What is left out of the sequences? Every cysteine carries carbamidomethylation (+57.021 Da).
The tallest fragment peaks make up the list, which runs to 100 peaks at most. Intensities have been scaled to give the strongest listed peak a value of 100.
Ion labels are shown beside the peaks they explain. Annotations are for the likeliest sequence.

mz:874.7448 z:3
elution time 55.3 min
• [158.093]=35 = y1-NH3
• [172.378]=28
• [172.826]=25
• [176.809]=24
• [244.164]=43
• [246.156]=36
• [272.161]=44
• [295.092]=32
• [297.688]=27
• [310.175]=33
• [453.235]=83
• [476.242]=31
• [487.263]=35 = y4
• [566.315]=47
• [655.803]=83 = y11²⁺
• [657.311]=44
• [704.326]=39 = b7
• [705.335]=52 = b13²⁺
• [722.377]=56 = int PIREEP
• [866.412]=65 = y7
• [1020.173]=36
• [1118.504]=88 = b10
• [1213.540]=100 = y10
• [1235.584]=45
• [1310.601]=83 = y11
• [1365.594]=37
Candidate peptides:
#1 EGYGSPIREEPPPPYSYSEPQSR	90%
Calculated monoisotopic mass: 2621.2034 Da; Matched intensity: 51%; Bond coverage: 6 of 22; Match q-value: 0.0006; Specificity: one end was not made by the enzyme; Stretches of unproven order: E1-I7, R8-E10, P14-S16, Y17-E19, P20-R23

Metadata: The sample originates from Arabidopsis thaliana. The digestion used trypsin.